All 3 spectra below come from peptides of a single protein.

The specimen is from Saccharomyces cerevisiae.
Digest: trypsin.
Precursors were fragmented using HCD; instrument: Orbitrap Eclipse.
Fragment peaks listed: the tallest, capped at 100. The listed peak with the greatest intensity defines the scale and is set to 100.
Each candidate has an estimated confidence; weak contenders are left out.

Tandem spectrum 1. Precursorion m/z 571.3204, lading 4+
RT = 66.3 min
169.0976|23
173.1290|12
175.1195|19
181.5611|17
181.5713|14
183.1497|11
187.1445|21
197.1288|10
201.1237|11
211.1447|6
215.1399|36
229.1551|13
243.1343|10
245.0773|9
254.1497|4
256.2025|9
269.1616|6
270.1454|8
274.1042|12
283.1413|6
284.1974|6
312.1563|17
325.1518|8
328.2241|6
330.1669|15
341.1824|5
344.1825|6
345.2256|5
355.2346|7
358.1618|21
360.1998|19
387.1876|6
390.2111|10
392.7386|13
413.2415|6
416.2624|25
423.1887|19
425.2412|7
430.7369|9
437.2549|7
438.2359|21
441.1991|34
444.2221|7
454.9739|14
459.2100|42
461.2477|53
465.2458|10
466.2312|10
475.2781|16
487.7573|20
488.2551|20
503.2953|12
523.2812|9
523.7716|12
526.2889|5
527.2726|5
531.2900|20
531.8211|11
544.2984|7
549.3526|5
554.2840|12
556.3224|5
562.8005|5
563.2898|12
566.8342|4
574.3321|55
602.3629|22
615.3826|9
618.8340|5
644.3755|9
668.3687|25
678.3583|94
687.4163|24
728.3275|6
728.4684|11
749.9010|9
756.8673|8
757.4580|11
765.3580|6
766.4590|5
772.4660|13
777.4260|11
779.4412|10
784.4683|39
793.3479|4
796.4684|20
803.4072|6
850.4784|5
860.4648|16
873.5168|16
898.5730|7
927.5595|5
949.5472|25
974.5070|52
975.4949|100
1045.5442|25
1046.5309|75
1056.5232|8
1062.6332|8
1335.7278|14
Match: VPRPVTEK(ac)LSADYPLLTGQR
Est. probability: 0.99
Peak assignments: [(574.3321, "y5"), (461.2477, "y4"), (784.4683, "y7"), (668.3687, "b12++"), (949.5472, "b8"), (687.4163, "y6"), (175.1195, "y1"), (360.1998, "y3"), (312.1563, "VTE-H2O internal"), (475.2781, "b8++"), (330.1669, "VTE internal"), (1335.7278, "b12"), (392.7386, "y7++"), (274.1042, "SAD internal"), (531.8211, "b9++"), (197.1288, "b2"), (779.4412, "b7"), (749.9010, "b13++"), (1062.6332, "b9"), (444.2221, "y4-NH3"), (387.1876, "LSAD internal"), (328.2241, "LLT internal"), (413.2415, "EK(ac)L internal"), (766.4590, "y7-H2O"), (549.3526, "b5"), (556.3224, "y5-H2O")]

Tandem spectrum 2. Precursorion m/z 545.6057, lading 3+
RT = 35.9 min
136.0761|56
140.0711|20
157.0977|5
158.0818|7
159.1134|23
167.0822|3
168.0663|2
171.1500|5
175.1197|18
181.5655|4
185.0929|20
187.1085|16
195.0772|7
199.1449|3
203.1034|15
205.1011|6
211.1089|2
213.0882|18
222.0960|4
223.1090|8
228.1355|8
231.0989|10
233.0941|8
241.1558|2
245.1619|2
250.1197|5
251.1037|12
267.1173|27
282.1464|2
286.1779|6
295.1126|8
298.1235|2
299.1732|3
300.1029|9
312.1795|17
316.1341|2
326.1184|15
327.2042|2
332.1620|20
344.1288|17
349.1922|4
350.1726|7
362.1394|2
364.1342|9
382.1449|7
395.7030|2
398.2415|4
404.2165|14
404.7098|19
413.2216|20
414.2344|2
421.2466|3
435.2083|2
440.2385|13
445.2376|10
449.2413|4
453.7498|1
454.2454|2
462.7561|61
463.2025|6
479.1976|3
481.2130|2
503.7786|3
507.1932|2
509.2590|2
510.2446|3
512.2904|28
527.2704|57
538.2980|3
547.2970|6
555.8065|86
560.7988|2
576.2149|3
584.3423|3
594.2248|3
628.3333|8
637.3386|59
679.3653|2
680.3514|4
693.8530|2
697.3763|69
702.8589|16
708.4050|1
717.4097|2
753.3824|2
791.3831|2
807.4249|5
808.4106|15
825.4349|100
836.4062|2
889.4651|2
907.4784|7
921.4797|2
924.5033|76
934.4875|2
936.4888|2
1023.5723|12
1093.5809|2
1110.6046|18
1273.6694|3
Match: ETMYSVVQK(ac)SQHR
Est. probability: 0.99
Peak assignments: [(825.4349, "y6"), (555.8065, "y9++"), (924.5033, "y7"), (697.3763, "y5"), (462.7561, "y7++"), (637.3386, "y10++"), (527.2704, "y4"), (136.0761, "immonium Y"), (512.2904, "y8++"), (267.1173, "MY-CO internal"), (159.1134, "SV-CO internal"), (332.1620, "YSV-H2O internal"), (413.2216, "y6++"), (404.7098, "y6-NH3++"), (1110.6046, "y9"), (213.0882, "b2-H2O"), (175.1197, "y1"), (312.1795, "y2"), (344.1288, "b3-H2O"), (187.1085, "SV internal"), (702.8589, "y11++"), (808.4106, "y6-NH3"), (203.1034, "a2"), (404.2165, "y6-H2O++"), (440.2385, "y3"), (251.1037, "YS internal"), (1023.5723, "y8"), (231.0989, "b2"), (364.1342, "MYS-H2O internal"), (628.3333, "y10-H2O++"), (295.1126, "MY internal"), (228.1355, "VQ internal"), (233.0941, "TM internal"), (223.1090, "YS-CO internal"), (382.1449, "MYS internal"), (907.4784, "y7-NH3"), (350.1726, "YSV internal"), (205.1011, "TM-CO internal"), (286.1779, "SVV internal"), (547.2970, "y9-NH3++"), (171.1500, "VV-CO internal"), (807.4249, "y6-H2O"), (398.2415, "VQK(ac) internal"), (349.1922, "y5++"), (680.3514, "y5-NH3"), (449.2413, "YSVV internal"), (299.1732, "QK(ac) internal"), (1273.6694, "y10"), (594.2248, "b5-H2O"), (510.2446, "y4-NH3"), (503.7786, "y8-NH3++"), (199.1449, "VV internal"), (507.1932, "b4-H2O"), (454.2454, "y7-NH3++"), (753.3824, "y12++"), (414.2344, "SVVQ internal"), (693.8530, "y11-H2O++"), (362.1394, "b3"), (1093.5809, "y9-NH3"), (327.2042, "VVQ internal"), (481.2130, "MYSV internal"), (509.2590, "y4-H2O"), (679.3653, "y5-H2O"), (453.7498, "y7-H2O++")]

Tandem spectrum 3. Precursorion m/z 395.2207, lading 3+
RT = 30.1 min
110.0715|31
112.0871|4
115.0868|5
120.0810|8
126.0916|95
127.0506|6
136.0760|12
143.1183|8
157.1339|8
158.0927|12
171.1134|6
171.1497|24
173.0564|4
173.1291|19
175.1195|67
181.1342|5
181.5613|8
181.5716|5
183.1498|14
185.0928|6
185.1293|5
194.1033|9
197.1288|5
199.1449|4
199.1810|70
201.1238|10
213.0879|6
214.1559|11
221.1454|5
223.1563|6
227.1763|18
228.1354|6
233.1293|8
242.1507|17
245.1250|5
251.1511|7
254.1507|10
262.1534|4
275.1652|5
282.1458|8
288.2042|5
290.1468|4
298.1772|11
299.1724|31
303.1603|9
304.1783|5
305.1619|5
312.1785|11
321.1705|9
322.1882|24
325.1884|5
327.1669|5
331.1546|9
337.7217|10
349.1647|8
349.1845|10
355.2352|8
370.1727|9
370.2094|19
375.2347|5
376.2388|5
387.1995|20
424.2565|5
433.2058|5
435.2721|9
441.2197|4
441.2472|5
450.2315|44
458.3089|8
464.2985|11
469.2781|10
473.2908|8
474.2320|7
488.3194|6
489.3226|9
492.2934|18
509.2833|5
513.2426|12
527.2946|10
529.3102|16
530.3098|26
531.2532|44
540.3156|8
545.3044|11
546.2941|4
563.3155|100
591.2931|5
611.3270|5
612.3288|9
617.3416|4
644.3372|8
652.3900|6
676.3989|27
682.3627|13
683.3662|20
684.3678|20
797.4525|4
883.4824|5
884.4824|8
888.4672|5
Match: AGK(ac)AVALGSPDR
Est. probability: 0.90
Other possibilities: (ac)-AGKAVALGSPDR, probability 0.10
Same sequence; the site is what is uncertain.
Peak assignments, assuming the first: [(126.0916, "immonium K(ac)-NH3"), (175.1195, "y1"), (531.2532, "y5"), (299.1724, "b3"), (387.1995, "y3"), (370.2094, "b4"), (242.1507, "AVA internal"), (513.2426, "y5-H2O"), (158.0927, "y1-NH3"), (469.2781, "b5"), (349.1845, "y7-H2O++"), (194.1033, "y3++"), (370.1727, "y3-NH3"), (540.3156, "b6"), (282.1458, "b3-NH3"), (355.2352, "AVAL internal"), (143.1183, "immonium K(ac)"), (644.3372, "y6"), (474.2320, "y4"), (290.1468, "y2"), (797.4525, "b9"), (112.0871, "immonium R-NH3")]

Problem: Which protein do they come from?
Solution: V-type proton ATPase catalytic subunit A (VMA1, P17255).

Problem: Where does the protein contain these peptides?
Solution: VPRPVTEKLSADYPLLTGQR (220-239), ETMYSVVQKSQHR (328-340), AGKAVALGSPDR (850-861).

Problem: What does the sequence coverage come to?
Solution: They account for 45 of the protein's 1071 residues (4%).